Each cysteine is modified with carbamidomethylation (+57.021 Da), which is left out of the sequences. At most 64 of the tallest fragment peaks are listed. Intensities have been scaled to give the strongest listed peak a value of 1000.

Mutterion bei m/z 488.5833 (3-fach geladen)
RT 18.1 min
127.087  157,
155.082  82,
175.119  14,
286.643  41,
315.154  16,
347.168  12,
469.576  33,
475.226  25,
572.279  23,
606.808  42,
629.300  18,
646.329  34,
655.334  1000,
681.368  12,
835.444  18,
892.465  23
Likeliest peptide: GPPARLGGEGPGAGDR, probability 90%
Formula: C60H98N22O21
Precursor error: +0.3 ppm
Explained intensity: 99%
Bond coverage: 8 of 15
Matched peaks: {"175.119": "y1+", "347.168": "y3+", "475.226": "y5+", "572.279": "y6+", "286.643": "y6++", "629.300": "y7+", "315.154": "y7++", "606.808": "y13++", "655.334": "y14++", "469.576": "y15+++", "155.082": "b2+", "835.444": "b9+", "892.465": "b10+", "646.329": "y14-H2O++", "127.087": "a2+"}

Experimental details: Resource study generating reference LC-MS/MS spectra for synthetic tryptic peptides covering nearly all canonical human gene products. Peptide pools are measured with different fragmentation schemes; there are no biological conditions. Fragmentation: HCD. The sample consists of synthetic peptides.